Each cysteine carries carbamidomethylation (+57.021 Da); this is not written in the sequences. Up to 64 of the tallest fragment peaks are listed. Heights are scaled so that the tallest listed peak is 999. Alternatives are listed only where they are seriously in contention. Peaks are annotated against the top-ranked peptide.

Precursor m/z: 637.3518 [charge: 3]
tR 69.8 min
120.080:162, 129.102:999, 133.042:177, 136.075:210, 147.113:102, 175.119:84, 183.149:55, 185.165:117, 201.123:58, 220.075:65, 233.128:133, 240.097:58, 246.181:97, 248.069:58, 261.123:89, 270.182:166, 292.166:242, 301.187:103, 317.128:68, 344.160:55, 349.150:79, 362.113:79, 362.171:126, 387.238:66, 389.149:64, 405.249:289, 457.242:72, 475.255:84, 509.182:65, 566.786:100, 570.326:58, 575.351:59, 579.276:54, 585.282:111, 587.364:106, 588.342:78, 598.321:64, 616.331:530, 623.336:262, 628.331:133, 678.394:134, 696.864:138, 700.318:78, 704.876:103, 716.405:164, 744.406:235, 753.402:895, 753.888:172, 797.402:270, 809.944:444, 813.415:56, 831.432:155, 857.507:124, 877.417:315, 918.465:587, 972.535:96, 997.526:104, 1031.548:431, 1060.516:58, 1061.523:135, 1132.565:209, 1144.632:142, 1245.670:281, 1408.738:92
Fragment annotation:
* 175.119 = y1+ +R
* 587.364 = y5+
* 716.405 = y6+ +E
* 831.432 = y7+ +D
* 918.465 = y8+ +S
* 1031.548 = y9+ +L
* 1144.632 = y10+ +L
* 1245.670 = y11+ +T
* 1408.738 = y12+ +Y
* 704.876 = y12++
* 753.402 = y13++ +P
* 809.944 = y14++ +L
* 292.166 = b2+ +YK
* 405.249 = b3+ +L
* 813.415 = y7-H2O+
* 387.238 = b3-H2O+
* 201.123 = internal-LS
* 233.128 = internal-PY-CO
* 261.123 = internal-PY
* 344.160 = internal-PYT-H2O
* 362.171 = internal-PYT
* 475.255 = internal-LPYT
* 588.342 = internal-PYTLL
* 136.075 = Imm-Y
Peptide: YKLPYTLLSDEGNKIR
Confidence: near certain, 99%
Chemical formula: C87H140N22O26 | Theoretical neutral mass: 1909.0309 Da | Precursor mass error: +1.4 ppm | Share of listed intensity explained: 45% | Bond coverage: 11 of 15 | Protein match: Peroxiredoxin Q, chloroplastic (KIW84_040684, A0A9D5AKE0) | Residues: 157-172 | Species: Pisum sativum | Measured neutral mass: 1909.034 Da | Order taken from the database: Y1-K2, G12-I15
Further peaks fit a co-eluting peptide: GVCSNFLCDLKPGSEVK (3+, m/z 637.31): y1+ 147.113, y2+ 246.181, b3+ 317.128, y6+ 616.331, y8+ 857.507, y9+ 972.535, y10+ 1132.565

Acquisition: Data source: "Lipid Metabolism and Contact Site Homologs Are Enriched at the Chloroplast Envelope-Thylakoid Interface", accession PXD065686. The specimen is from Lathyrus oleraceus. Sample details: material: chloroplast membrane fraction; extract: sucrose gradient membrane fraction, in-gel tryptic digest. For digestion, trypsin was used. Data acquired on Orbitrap Eclipse.